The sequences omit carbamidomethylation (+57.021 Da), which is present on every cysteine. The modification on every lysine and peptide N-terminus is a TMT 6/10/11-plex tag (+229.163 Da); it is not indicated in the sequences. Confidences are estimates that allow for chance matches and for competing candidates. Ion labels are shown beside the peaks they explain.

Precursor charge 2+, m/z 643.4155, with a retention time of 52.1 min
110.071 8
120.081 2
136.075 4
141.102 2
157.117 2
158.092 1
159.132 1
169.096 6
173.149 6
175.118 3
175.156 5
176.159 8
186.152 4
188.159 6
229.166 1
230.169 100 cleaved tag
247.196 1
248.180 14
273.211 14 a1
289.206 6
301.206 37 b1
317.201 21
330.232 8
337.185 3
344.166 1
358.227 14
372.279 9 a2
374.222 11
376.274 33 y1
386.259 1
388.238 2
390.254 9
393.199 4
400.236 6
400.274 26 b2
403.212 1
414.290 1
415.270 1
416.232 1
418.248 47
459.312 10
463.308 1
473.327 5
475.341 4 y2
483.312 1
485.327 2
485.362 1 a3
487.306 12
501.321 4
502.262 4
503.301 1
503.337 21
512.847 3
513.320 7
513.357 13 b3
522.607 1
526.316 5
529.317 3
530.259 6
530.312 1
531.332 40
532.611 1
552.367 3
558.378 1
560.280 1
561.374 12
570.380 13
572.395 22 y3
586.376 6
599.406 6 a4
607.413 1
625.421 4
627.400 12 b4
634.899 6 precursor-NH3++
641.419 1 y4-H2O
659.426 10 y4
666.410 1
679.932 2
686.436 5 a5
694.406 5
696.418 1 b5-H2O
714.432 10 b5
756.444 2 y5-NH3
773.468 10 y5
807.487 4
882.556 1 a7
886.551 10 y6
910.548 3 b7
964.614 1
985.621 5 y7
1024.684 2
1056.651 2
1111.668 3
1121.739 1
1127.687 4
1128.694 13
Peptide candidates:
1. AVLNSPVK	0.99
Formula: C53[13C]8H106N12[15N]2O15; Error: -0.5 ppm; Matched intensity: 45%; Protein: SEC24 homolog C, COPII coat complex component (Sec24c, G3X972); Position in protein: 860-867; Protein's organism: Mus musculus; Measured neutral mass: 1284.816 Da

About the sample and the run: The biological material was derived from Mus musculus. Conditions of this sample: material: CD4+ T cell blasts; extract: streptavidin affinity purification; mixed: p110δ-AviTag vs control pull-down, unstimulated vs TCR-stimulated. Peptides were produced with trypsin as the protease. Peptides were fragmented with HCD and the spectra were recorded on Q Exactive Plus.